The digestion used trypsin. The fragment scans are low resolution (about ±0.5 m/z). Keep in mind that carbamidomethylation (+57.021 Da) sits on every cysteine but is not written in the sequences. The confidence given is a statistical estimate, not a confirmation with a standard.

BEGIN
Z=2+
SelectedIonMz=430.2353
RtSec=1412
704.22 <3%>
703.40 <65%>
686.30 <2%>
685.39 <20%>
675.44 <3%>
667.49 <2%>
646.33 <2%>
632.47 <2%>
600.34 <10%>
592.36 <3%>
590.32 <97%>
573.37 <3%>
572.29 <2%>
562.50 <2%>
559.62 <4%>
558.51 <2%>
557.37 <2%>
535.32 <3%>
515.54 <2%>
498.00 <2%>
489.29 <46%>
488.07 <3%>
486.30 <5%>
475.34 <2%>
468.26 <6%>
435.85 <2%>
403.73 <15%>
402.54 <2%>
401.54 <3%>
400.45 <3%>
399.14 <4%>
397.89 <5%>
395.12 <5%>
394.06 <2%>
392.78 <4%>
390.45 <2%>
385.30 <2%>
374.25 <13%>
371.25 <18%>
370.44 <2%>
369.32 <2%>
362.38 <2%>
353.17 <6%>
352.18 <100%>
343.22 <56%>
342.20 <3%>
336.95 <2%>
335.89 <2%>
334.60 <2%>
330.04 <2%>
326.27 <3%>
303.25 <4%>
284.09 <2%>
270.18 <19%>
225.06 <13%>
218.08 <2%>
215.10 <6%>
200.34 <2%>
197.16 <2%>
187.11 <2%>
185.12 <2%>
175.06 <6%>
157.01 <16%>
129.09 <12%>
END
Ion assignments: 129.09: a2 | 157.01: b2 | 175.06: y1 | 270.18: b3 | 303.25: y2 | 343.22: y6-H2O^2 or a4 | 352.18: y6^2 | 371.25: b4 | 374.25: y3 | 468.26: b5-H2O | 486.30: b5 | 489.29: y4 | 557.37: b6 | 572.29: y5-H2O | 573.37: y5-NH3 | 590.32: y5 | 685.39: b7 | 703.40: y6 | 704.22: y6+i
Candidate sequences:
1. GVLTDAQR [very high]
Modified residues: none | Chemical formula: C35H62N12O13 | Calculated monoisotopic mass: 858.4559 Da | Precursor error: +0.1 ppm | Intensity explained: 76% | Bonds covered: 6 of 7 | Measured neutral mass: 858.456 Da | Residues the ladder does not order: G1-V2